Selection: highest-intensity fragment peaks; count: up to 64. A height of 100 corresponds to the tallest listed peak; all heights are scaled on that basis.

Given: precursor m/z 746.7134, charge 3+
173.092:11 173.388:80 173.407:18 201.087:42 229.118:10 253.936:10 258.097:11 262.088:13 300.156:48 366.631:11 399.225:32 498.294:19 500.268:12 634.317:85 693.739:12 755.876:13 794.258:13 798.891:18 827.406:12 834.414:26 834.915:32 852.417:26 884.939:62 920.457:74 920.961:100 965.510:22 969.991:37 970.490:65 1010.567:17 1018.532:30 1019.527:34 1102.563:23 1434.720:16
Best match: AEVVATASYMLHLASGELGYR
Probability: 0.90
Modifications: none; Molecular formula: C99H156N26O31S; Monoisotopic mass: 2237.1151 Da; Precursor error: +1.5 ppm; Matched intensity: 64%; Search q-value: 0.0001; Taxon: Ferrimicrobium acidiphilum; Measured neutral mass: 2237.118 Da; Order taken from the database: A1-E2, S8-L11, A14-R21
Peak annotations: 173.09 = a2; 201.09 = b2; 229.12 = int. EV; 300.16 = b3; 399.23 = b4; 798.89 = y14++; 834.41 = y15++; 834.92 = y15++ iso1; 852.42 = y8; 884.94 = y16++; 920.46 = y17++; 920.96 = y17++ iso1; 965.51 = y9; 969.99 = y18++; 970.49 = y18++ iso1; 1019.53 = y19++; 1102.56 = y10

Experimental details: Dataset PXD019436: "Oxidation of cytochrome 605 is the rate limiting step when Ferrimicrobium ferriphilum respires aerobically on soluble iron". Sample source (organism): Ferrimicrobium acidiphilum DSM 19497. Sample conditions: run type: fraction series; strain: DSM 19497; material: cells; fraction: basic reverse phase fraction 09. Proteins were subjected to digestion with trypsin. The measurements used Orbitrap Fusion as the mass spectrometer and HCD for fragmentation.